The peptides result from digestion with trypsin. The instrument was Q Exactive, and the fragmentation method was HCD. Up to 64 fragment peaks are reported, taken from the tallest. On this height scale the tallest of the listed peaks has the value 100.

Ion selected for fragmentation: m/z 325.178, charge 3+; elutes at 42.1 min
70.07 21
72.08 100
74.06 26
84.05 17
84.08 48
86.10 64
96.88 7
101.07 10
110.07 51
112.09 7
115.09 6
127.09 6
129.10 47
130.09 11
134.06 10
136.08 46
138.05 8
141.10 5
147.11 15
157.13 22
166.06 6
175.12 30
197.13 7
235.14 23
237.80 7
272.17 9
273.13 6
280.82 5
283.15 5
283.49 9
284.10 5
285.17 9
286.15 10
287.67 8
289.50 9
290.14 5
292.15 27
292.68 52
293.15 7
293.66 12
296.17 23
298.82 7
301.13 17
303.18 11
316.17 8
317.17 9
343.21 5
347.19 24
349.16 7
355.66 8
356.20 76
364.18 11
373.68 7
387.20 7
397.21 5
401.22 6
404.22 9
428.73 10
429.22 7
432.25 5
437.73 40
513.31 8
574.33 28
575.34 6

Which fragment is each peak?
mz,ion
70.07,P immonium
72.08,V immonium
74.06,y1²⁺
84.08,K-NH3 immonium
110.07,H immonium
112.09,R-NH3 immonium
129.10,y1-H2O
130.09,y1-NH3
136.08,Y immonium
147.11,y1
235.14,a2
237.80,y6³⁺
273.13,int. YH-CO
287.67,y5²⁺
301.13,int. YH
347.19,y6-H2O²⁺
356.20,y6²⁺
428.73,y7-H2O²⁺
429.22,y7-NH3²⁺
437.73,y7²⁺
574.33,y5

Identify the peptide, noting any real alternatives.
VYHSRPSK (confidence 85%)